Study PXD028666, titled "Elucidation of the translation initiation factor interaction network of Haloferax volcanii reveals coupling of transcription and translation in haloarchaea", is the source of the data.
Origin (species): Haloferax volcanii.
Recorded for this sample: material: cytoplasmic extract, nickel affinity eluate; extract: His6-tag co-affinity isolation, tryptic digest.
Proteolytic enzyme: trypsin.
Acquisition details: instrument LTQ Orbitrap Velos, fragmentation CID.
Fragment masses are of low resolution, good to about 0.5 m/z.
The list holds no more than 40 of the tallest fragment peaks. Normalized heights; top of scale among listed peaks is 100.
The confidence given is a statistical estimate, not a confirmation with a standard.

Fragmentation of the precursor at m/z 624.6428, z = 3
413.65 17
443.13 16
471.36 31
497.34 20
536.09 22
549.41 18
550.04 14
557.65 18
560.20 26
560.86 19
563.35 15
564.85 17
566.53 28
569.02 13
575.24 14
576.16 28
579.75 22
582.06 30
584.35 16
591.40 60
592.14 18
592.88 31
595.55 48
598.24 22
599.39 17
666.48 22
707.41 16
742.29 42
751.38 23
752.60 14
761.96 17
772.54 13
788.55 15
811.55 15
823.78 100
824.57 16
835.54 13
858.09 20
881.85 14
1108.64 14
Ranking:
1. ILYAMHQAGVTSNSSHR, very likely
Modified residues: none | Elemental formula: C79H126N26O25S | Theoretical neutral mass: 1870.9108 Da | Mass error: -2.3 ppm | Backbone bonds with an ion: 5 of 16 | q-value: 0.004 | Protein: DNA gyrase subunit A (gyrA, A0A8T5CM16) | Residues: 59-75 | Species: Haloferax volcanii | Measured neutral mass: 1870.907 Da
Fragment assignments:
413.65 17 ?
443.13 16 ?
471.36 31 y13+++
497.34 20 ?
536.09 22 ?
549.41 18 y15+++
550.04 14 ?
557.65 18 ?
560.20 26 ?
560.86 19 ?
563.35 15 ?
564.85 17 ?
566.53 28 ?
569.02 13 ?
575.24 14 ?
576.16 28 ?
579.75 22 ?
582.06 30 ?
584.35 16 b11-H2O++
591.40 60 ?
592.14 18 b5+
592.88 31 ?
595.55 48 ?
598.24 22 ?
599.39 17 ?
666.48 22 ?
707.41 16 ?
742.29 42 y14++
751.38 23 ?
752.60 14 ?
761.96 17 ?
772.54 13 ?
788.55 15 y7+
811.55 15 ?
823.78 100 y15++
824.57 16 ?
835.54 13 ?
858.09 20 ?
881.85 14 ?
1108.64 14 ?